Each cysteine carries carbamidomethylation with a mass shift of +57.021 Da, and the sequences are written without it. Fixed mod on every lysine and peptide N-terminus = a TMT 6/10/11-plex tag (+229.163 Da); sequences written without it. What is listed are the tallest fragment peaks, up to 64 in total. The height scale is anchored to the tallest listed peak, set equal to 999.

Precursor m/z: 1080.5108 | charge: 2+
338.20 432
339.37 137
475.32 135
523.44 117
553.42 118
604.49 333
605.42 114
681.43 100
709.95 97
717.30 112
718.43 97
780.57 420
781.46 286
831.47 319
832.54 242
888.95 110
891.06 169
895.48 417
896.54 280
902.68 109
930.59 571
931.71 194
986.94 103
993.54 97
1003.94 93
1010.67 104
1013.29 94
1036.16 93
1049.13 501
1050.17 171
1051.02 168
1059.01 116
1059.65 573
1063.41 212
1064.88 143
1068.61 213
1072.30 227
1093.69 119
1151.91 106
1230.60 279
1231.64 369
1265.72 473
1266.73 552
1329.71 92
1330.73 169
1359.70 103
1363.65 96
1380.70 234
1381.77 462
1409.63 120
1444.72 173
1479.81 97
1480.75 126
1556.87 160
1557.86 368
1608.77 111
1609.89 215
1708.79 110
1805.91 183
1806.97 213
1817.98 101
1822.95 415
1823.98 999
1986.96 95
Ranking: {"NMELNVYGDDVEVDYR": "99%"}
Modifications: only the fixed ones | Chemical formula: C90[13C]4H143N22[15N]O33S | Theoretical neutral mass: 2159.0044 Da | Intensity explained: 41% | Cleavages seen: 10 of 15 | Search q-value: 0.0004 | Protein match: GPI-anchor transamidase (Pigk, Q9CXY9) | Residues: 107-122 | Protein's organism: Mus musculus | Neutral mass: 2159.007 Da | Residues whose order the peaks leave open: N1-M2, L4-N5, G8-D9, V13-D14, Y15-R16
Fragment matches: [(338.20, "y2+"), (681.43, "y5+"), (780.57, "y6+"), (895.48, "y7+"), (1230.60, "y10+"), (1329.71, "y11+"), (1556.87, "y13+"), (475.32, "b2+"), (604.49, "b3+"), (831.47, "b5+"), (930.59, "b6+"), (1093.69, "b7+"), (1265.72, "b9+"), (1380.70, "b10+"), (1479.81, "b11+"), (1608.77, "b12+"), (1822.95, "b14+"), (993.54, "y8-NH3+"), (1363.65, "b10-NH3+"), (1805.91, "b14-NH3+"), (605.42, "b3+ 13C"), (896.54, "y7+ 13C"), (931.71, "b6+ 13C"), (1806.97, "b14-NH3+ 13C")]

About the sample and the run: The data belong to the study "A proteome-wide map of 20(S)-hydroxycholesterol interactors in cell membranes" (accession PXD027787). Organism: Mus musculus. Sample conditions: strain: NIH3T3; material: cell lysate; extract: biotinylated 20(S)-hydroxycholesterol probe pulldown; method: TMT10plex labelling, real-time search. Protease: trypsin. Fragmented using CID. MS2 resolution: low (0.5 m/z tolerance).